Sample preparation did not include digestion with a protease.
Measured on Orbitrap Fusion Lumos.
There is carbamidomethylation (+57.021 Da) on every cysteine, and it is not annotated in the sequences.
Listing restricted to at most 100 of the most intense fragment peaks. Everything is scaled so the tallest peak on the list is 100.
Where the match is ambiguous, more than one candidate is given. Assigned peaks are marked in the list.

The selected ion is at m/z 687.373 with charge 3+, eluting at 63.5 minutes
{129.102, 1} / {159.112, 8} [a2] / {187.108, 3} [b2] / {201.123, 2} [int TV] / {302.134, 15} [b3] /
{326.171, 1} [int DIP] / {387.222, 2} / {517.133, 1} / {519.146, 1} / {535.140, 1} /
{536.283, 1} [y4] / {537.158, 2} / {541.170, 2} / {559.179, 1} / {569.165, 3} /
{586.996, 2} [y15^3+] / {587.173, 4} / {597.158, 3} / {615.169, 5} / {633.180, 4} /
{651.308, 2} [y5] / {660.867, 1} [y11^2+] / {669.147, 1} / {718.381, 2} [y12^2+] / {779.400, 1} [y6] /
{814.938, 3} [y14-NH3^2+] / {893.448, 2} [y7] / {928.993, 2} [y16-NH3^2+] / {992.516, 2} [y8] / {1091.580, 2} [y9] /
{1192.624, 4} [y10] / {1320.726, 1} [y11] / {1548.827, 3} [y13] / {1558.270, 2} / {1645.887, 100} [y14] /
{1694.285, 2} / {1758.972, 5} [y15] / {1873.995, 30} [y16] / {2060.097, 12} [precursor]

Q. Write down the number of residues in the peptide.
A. 18 residues in total.

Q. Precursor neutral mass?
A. 2059.097 Da, i.e. (m/z − 1.00728) × 3.

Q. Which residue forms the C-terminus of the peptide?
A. The residue is aspartate (D).

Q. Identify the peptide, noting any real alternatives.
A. SVDIPLDKTVVNKDVFRD
How sure: very high